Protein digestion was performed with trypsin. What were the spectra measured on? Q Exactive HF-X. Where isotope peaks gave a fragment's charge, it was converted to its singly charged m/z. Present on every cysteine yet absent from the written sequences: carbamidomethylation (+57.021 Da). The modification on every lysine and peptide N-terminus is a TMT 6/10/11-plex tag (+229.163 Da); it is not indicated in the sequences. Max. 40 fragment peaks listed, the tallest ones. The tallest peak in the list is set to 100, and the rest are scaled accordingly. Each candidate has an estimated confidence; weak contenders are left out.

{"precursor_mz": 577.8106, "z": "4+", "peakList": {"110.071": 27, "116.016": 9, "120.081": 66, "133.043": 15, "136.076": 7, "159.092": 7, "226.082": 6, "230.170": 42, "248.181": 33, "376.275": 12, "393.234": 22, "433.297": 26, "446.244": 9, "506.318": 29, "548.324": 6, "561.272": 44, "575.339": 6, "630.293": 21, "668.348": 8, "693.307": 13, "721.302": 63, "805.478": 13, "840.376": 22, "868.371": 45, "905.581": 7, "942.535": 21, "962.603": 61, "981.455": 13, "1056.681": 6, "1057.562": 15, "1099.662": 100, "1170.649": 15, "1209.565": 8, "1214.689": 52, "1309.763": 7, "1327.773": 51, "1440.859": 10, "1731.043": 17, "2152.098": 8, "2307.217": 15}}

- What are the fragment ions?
  376.275 (y1) | 433.297 (y2) | 548.324 (y3) | 905.581 (y4) | 962.603 (y5) | 1099.662 (y6) | 1214.689 (y7) | 1327.773 (y8) | 1440.859 (y9) | 446.244 (b2) | 561.272 (b3) | 721.302 (b4) | 868.371 (b5) | 981.455 (b6) | 1209.565 (b8) | 1309.763 (y8-H2O) | 693.307 (a4) | 840.376 (a5) | 110.071 (imm. H) | 120.081 (imm. F) | 133.043 (imm. C(cam)) | 230.170 (tag ion)

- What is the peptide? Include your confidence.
  SEDCFILDHGKDGK [99%]

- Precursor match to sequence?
  Since the calculated m/z is 577.8107, the error works out to -0.2 ppm.